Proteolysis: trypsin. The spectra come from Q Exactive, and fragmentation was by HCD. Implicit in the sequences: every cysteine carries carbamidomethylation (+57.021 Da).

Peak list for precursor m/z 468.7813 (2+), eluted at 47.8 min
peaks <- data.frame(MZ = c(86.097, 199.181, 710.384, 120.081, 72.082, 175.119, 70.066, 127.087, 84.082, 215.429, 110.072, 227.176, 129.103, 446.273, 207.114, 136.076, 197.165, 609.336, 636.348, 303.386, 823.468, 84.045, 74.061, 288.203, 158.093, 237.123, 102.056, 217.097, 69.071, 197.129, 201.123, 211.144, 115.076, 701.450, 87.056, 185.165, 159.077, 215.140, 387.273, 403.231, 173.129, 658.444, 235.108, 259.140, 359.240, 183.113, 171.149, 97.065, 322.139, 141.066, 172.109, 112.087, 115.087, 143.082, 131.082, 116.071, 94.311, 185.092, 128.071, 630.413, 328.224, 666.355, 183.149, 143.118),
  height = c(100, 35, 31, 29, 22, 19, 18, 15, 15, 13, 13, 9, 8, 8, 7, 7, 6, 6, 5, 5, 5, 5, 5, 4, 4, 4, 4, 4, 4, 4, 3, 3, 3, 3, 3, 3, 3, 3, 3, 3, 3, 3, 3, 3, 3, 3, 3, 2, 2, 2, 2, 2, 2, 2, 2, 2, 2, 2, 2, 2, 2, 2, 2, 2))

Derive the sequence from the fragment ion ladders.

Precursor neutral mass is 935.548 Da (m/z 468.7813, charge state 2+).

In the y series, reading runs from the C-terminus and begins at water plus a proton (19.018):
y1 175.119: +156.101 = R
y? 446.273: +271.154 = an unassigned stretch
y? 609.336: +163.063 = Y
y? 710.384: +101.048 = T
y? 823.468: +113.084 = L/I
The whole peptide (MH+) lies 113.09 above the last y ion, matching L/I

The b series is read from the N-terminus and starts from a proton (1.007):
b2 227.176: +226.169 = a mass that would fit L/I + L/I
b3 328.224: +101.048 = T

From these steps alone: LLTY{271.154}R. L = Leu or Ile.

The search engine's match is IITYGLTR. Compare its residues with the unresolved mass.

271.154: GLT, 271.153 by calculation
Whole peptide: calculated 935.544 Da, measured 935.548.

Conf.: 0.99
Peak assignments: {"175.119": "y1", "446.273": "y4", "609.336": "y5", "710.384": "y6", "823.468": "y7", "227.176": "b2", "328.224": "b3", "158.093": "y1-NH3", "259.140": "y2-NH3", "403.231": "y7-H2O++", "199.181": "a2", "197.129": "internal IT-H2O", "215.140": "internal IT", "322.139": "internal TYG", "74.061": "imm(T)", "86.097": "imm(L/I)", "112.087": "imm(R-NH3)", "136.076": "imm(Y)"}